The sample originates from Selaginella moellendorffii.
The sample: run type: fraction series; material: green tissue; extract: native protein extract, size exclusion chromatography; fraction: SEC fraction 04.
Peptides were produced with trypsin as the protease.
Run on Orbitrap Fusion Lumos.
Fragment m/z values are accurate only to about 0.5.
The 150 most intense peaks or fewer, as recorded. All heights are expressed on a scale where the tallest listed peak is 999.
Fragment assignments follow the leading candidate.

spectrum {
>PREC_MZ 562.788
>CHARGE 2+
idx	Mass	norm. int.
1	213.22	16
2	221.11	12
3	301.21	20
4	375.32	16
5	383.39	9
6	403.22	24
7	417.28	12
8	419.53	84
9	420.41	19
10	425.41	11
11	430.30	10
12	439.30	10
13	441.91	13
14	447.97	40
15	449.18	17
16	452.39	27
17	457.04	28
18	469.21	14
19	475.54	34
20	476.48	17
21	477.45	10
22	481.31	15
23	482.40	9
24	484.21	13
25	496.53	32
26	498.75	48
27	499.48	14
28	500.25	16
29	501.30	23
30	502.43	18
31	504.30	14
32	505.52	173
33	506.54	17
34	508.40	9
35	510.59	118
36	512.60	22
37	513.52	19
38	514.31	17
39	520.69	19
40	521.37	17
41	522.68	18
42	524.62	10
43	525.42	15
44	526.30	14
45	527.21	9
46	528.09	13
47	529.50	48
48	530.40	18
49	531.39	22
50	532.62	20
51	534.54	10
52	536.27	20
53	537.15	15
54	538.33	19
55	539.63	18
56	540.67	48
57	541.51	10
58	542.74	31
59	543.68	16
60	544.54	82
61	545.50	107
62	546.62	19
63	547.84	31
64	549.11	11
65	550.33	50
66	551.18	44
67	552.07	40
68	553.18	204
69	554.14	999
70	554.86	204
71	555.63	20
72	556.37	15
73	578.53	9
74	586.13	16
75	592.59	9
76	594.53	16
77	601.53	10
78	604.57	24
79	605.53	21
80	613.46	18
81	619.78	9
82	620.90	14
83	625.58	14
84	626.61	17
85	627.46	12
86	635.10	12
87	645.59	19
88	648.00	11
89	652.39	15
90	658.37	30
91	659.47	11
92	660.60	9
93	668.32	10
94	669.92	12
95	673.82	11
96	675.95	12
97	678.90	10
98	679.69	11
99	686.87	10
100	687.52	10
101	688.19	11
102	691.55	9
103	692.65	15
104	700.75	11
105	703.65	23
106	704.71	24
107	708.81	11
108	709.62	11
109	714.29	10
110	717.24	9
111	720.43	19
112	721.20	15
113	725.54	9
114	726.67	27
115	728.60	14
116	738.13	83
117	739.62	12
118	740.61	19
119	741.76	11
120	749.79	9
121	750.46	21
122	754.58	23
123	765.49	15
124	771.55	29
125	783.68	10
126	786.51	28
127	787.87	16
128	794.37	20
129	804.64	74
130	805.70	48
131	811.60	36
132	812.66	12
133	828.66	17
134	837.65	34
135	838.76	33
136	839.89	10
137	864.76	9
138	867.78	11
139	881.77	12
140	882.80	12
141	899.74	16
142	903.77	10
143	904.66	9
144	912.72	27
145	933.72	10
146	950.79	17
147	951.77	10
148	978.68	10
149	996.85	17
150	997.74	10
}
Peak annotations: 505.52 (y9^2); 750.46 (b7); 419.53 (b8^2 +S); 554.14 (precursor-H2O^2)
Best hit: DPTGEIHSIR (prob. 99%)
Modifications: none; Matched intensity: 28%; Neutral mass: 1123.561 Da